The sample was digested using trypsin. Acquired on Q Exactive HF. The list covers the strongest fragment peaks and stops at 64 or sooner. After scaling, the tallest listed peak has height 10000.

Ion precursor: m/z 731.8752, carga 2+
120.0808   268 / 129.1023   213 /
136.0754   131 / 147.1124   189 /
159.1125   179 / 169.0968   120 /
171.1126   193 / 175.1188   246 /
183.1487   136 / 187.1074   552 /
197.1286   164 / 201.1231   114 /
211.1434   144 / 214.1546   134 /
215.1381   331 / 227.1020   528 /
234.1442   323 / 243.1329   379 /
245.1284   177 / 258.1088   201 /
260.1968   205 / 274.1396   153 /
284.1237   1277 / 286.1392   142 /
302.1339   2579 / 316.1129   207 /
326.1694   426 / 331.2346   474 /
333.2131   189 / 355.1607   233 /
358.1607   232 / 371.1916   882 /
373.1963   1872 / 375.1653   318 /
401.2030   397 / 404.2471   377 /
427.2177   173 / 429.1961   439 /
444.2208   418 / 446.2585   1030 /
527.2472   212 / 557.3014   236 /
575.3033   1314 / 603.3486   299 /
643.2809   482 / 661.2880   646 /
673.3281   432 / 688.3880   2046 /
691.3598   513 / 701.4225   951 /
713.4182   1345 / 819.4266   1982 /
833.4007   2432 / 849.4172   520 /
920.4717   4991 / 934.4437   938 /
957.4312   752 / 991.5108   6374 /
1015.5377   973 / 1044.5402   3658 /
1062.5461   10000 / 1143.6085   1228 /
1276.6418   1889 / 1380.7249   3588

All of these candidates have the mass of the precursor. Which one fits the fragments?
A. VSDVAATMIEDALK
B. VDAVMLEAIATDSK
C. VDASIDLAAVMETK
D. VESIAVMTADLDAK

A, peptide VSDVAATMIEDALK.

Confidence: 0.99
Ions assigned:
y1: 147.11
y2: 260.20
y3: 331.23
y4: 446.26
y5: 575.30
y6: 688.39
y7: 819.43
y8: 920.47
y9: 991.51
y10: 1062.55
y12: 1276.64
b2: 187.11
b3: 302.13
b4: 401.20
y1-18: 129.10
y10-18: 1044.54
y11-18: 1143.61
y13-18^2: 673.33
b2-18: 169.10
b3-18: 284.12
a2: 159.11
a3: 274.14
int. VA: 171.11
int. IE-28: 215.14
int. IE: 243.13
int. DVA: 286.14
int. EDA: 316.11
int. IED: 358.16
int. IEDA: 429.20